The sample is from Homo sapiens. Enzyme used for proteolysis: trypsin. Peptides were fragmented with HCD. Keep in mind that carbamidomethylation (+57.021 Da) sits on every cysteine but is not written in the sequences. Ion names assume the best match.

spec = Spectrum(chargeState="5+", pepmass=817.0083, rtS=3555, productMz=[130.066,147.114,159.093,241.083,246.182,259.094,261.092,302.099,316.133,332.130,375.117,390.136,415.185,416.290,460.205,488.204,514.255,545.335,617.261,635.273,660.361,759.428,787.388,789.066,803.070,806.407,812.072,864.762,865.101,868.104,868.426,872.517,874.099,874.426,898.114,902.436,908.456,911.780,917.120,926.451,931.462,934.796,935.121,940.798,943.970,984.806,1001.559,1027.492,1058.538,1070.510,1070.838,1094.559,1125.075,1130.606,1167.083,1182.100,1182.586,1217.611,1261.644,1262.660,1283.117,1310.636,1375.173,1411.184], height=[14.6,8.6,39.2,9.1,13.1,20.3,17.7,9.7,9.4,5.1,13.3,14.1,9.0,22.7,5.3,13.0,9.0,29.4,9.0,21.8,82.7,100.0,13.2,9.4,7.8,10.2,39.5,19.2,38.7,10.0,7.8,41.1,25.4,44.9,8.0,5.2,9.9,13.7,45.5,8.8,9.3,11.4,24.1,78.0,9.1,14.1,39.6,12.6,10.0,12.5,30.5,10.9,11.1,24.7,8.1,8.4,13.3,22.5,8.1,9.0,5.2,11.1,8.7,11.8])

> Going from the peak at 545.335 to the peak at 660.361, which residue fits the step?
Observed 115.026, residue mass 115.027, matched to aspartate (D).

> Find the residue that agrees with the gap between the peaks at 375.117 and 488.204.
The separation is 113.087, consistent with leucine or isoleucine (L/I) at residue mass 113.084.

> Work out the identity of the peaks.
y1 +K at 147.114 | y2 +V at 246.182 | y4 +GL at 416.290 | y5 +E at 545.335 | y6 +D at 660.361 | y7 +V at 759.428 | y8 +L at 872.517 | y9 +E at 1001.559 | y10 +E at 1130.606 | y11 +M at 1261.644 | b4 at 375.117 | b5 +L at 488.204 | b6 +F at 635.273 | b15 2+ at 787.388 | b18 2+ +GGK at 908.456 | b19 2+ +A at 943.970 | b23 2+ at 1182.100 | b24 2+ +A at 1217.611 | b24 3+ at 812.072 | b25 2+ +W at 1310.636 | b25 3+ at 874.099 | b26 2+ +E at 1375.173 | b26 3+ at 917.120 | b27 3+ +A at 940.798 | b29 3+ +ME at 1027.492 | b30 3+ +E at 1070.510 | b6-H2O at 617.261 | a5 at 460.205 | internal EE-H2O at 241.083 | internal EE at 259.094 | internal ME at 261.092 | internal DEG at 302.099 | internal WE at 316.133 | internal EAM at 332.130 | internal MEE at 390.136 | internal DEGL at 415.185 | immonium W at 159.093 | b25 3+ iso1 at 874.426 | b30 3+ iso1 at 1070.838

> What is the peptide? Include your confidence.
{"SGDDLFPKDDKGNAIGGKATFLDAWEAMEELVDEGLVK": 0.99}

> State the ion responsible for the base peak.
That peak, m/z 759.428, is y7: the last 7 residues (VDEGLVK), charge 1+.